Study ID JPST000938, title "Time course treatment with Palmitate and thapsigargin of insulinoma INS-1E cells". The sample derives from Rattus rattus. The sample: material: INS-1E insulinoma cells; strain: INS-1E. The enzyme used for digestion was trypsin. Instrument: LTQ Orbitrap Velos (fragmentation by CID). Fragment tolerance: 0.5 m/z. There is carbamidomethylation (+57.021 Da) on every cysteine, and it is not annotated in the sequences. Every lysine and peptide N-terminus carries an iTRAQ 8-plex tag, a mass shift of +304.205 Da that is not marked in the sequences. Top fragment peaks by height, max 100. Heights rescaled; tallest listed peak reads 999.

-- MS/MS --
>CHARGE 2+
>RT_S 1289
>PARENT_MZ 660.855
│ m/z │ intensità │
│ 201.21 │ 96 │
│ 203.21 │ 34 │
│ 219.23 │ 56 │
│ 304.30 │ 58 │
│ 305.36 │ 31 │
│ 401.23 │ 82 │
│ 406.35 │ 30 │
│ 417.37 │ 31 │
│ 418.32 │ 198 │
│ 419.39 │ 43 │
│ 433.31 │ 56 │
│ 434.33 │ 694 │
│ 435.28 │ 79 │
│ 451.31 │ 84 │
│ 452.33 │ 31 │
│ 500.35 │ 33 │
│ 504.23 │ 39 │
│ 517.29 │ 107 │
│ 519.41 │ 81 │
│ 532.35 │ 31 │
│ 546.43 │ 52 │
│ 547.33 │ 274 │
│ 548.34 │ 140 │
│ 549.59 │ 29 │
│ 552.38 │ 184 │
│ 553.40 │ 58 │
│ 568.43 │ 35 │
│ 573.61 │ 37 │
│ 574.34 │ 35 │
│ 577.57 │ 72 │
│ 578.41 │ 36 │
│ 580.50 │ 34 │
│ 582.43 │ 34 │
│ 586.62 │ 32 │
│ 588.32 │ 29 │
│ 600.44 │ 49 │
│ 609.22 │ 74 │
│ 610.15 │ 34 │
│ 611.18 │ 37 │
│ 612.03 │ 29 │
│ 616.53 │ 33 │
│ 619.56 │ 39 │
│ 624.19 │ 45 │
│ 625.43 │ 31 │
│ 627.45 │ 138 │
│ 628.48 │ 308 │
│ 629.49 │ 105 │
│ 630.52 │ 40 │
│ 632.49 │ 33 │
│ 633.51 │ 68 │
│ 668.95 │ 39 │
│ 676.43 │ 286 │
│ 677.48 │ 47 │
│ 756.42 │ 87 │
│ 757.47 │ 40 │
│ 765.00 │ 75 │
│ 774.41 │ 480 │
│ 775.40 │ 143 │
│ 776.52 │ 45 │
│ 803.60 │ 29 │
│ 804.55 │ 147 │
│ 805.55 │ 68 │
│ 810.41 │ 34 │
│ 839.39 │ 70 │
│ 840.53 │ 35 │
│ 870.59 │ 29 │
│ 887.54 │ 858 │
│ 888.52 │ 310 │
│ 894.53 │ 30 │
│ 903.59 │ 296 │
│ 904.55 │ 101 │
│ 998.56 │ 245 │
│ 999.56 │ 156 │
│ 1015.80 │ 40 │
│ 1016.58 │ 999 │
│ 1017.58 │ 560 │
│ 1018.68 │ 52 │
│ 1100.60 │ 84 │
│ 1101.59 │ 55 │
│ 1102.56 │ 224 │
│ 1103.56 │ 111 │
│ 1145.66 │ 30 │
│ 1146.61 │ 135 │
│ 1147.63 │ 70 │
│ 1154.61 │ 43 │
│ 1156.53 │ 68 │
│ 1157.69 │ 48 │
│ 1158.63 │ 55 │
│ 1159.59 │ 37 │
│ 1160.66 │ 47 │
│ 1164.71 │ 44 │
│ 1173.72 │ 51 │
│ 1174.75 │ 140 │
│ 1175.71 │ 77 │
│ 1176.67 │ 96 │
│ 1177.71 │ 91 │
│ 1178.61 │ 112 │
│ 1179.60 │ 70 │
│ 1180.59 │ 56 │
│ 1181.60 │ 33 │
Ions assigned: [(304.30, "y2 +ER"), (418.32, "y3 +N"), (517.29, "y4 +V"), (774.41, "y6 +EQ"), (887.54, "y7 +I"), (434.33, "b1 +E"), (547.33, "b2 +I"), (676.43, "b3 +E"), (804.55, "b4 +Q"), (903.59, "b5 +V"), (1146.61, "b7 +NE"), (401.23, "y3-17"), (627.45, "y5-18"), (756.42, "y6-18"), (406.35, "a1"), (519.41, "a2"), (419.39, "y3+i"), (435.28, "b1+i"), (677.48, "b3+i"), (775.40, "y6+i"), (805.55, "b4+i"), (888.52, "y7+i"), (904.55, "b5+i"), (1147.63, "b7+i")]
ID: EIEQVNER, 0.50 or ELEQVNER, 0.50
The I/L forms fit the peaks equally well.